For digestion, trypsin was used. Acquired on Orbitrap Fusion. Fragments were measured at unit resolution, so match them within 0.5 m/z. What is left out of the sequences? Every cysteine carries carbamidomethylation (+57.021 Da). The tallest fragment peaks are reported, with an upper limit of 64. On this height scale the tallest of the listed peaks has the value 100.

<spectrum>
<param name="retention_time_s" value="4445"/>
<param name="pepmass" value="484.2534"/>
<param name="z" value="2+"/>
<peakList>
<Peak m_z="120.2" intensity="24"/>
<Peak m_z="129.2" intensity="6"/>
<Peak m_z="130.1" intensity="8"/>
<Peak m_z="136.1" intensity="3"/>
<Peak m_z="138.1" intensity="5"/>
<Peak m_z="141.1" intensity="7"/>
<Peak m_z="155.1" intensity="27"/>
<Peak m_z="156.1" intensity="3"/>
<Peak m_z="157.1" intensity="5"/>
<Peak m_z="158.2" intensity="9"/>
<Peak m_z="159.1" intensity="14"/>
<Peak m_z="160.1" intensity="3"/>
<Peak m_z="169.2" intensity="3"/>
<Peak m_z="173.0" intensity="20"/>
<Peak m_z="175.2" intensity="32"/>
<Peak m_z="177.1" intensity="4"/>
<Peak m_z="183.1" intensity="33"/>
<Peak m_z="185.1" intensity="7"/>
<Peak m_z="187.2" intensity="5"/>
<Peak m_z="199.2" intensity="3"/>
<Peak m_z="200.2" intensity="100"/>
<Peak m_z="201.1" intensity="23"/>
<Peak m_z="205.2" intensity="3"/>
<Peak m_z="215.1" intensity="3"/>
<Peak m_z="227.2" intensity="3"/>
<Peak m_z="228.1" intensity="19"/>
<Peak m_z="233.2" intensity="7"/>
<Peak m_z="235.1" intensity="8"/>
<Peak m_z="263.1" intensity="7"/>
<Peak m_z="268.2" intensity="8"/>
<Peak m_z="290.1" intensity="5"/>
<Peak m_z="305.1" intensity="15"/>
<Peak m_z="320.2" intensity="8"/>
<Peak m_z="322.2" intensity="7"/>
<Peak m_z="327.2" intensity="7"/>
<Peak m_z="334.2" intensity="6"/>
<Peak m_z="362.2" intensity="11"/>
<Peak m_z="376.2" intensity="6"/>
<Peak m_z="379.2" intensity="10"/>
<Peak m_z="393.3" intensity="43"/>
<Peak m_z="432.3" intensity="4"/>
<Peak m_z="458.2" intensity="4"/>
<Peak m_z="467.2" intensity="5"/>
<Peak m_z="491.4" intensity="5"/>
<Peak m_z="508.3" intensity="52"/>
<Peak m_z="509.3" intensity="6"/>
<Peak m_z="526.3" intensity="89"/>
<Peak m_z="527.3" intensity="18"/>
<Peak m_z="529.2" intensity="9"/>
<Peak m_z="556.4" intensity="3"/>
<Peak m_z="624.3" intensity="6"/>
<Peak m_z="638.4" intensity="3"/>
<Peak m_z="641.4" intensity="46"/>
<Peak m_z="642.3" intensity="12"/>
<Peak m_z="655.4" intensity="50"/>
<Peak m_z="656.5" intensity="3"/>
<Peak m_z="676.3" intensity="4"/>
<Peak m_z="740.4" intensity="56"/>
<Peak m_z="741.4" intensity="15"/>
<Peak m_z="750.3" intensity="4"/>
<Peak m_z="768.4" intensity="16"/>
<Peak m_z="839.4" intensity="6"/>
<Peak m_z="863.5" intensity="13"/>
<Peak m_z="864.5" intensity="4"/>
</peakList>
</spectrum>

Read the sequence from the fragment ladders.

Charge 2+ and m/z 484.2534 put the neutral mass of the precursor at 966.492 Da.

Reading the y ions from the C-terminus, with water plus a proton (19.018) as the start:
y1 175.2: +156.2 = R
y2 322.2: +147.0 = F
y3 379.2: +57.0 = G
y4 526.3: +147.1 = F
y5 641.4: +115.1 = D
y6 740.4: +99.0 = V
Step from the final y ion to the whole peptide (MH+): 227.1 = a gap that may be A + R, or K/Q + V, or L/I + N (this step gives no order)

With a proton (1.007) as the starting point, the b ladder from the N-terminus reads:
b2 228.1: +227.1 = a gap that may be A + R, or K/Q + V, or L/I + N (this step gives no order)
b3 327.2: +99.1 = V

These steps get as far as (227.1 Da)VDFGFR, leaving the gaps open.

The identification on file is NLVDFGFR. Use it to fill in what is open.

227.1 = NL (calculated 227.127)
The whole peptide comes to 966.492 Da, against 966.492 measured.

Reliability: near certain
Matched peaks:
175.2  y1
322.2  y2
379.2  y3
526.3  y4
641.4  y5
740.4  y6
228.1  b2
327.2  b3
157.1  y1-H2O
158.2  y1-NH3
305.1  y2-NH3
362.2  y3-NH3
624.3  y5-NH3
200.2  a2
120.2  immonium F
527.3  y4 isotope
642.3  y5 isotope
741.4  y6 isotope